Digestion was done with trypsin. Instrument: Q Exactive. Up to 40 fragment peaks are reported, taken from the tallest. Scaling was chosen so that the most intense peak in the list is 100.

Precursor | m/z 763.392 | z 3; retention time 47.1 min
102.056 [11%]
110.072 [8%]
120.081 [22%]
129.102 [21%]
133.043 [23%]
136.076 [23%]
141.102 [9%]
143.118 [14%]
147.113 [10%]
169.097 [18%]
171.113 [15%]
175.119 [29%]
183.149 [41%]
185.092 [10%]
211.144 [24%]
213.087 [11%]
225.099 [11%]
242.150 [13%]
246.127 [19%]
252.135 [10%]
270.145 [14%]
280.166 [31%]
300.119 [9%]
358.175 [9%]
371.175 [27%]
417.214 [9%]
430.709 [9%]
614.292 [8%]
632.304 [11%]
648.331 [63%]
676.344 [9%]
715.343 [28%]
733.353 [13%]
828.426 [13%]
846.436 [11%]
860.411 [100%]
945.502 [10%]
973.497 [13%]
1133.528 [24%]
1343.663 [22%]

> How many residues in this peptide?
Peptide length = 21 residues.

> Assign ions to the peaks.
| m/z | ion |
|---|---|
| 860.411 | y8 |
| 648.331 | y6 |
| 183.149 | int PI-28 |
| 175.119 | y1 |
| 715.343 | b7-18 |
| 371.175 | int PIC[Carbamidomethyl] |
| 211.144 | int PI |
| 1133.528 | y10 |
| 133.043 | Imm-C(cam) |
| 120.081 | Imm-F |
| 1343.663 | y12 |
| 169.097 | b2 |
| 171.113 | int GL |
| 270.145 | b3 |
| 143.118 | int GL-28 |
| 828.426 | b8-18 |
| 242.150 | a3 |
| 973.497 | y9 |
| 733.353 | b7 |
| 846.436 | b8 |
| 102.056 | Imm-E |
| 213.087 | int PD |
| 632.304 | b6 |
| 185.092 | int PD-28 |
| 945.502 | b9 |
| 252.135 | b3-18 |
| 417.214 | b4 |
| 300.119 | int PDS |
| 430.709 | y8^2 |
| 141.102 | a2 |
| 614.292 | b6-18 |

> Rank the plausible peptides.
PATFSQTIVPIC[Carbamidomethyl]LPDSGLSER
Conf.: 99%
Close rivals: none in contention